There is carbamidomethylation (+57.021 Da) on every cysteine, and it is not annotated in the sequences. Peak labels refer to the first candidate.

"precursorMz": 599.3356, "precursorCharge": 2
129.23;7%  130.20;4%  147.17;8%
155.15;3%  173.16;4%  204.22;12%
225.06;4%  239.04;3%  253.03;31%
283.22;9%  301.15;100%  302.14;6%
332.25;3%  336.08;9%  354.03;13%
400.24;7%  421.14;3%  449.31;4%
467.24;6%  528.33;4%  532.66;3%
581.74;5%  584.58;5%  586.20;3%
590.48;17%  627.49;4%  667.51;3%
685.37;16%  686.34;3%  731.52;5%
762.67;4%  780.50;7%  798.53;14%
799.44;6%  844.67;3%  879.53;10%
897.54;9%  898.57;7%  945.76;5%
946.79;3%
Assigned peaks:
* 129.23 = y1-H2O
* 147.17 = y1
* 204.22 = y2
* 225.06 = a2
* 253.03 = b2
* 283.22 = y3-H2O
* 301.15 = y3
* 336.08 = b3-H2O
* 354.03 = b3
* 400.24 = y4
* 449.31 = b4-H2O
* 467.24 = b4
* 584.58 = y6
* 590.48 = precursor-H2O²⁺
* 667.51 = b6-H2O
* 685.37 = b6
* 686.34 = b6 13C
* 731.52 = y7
* 780.50 = b7-H2O
* 798.53 = b7
* 799.44 = b7 13C
* 844.67 = y8
* 879.53 = b8-H2O
* 897.54 = b8
* 898.57 = b8 13C
* 945.76 = y9
* 946.79 = y9 13C
Candidates, best first:
#1 DHTLFALVPGK (prob. 99%)
Modifications: none
Cleavages seen: 9 of 10
Neutral mass: 1196.657 Da

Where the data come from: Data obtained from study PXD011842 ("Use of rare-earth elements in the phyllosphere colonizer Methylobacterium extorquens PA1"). The analysed material came from Methylorubrum extorquens PA1. Experimental condition: strain: PA1; material: bacterial cells. The digest was prepared with trypsin. Measured on Orbitrap Fusion (HCD). Low-resolution MS/MS; allow 0.5 m/z on fragment masses.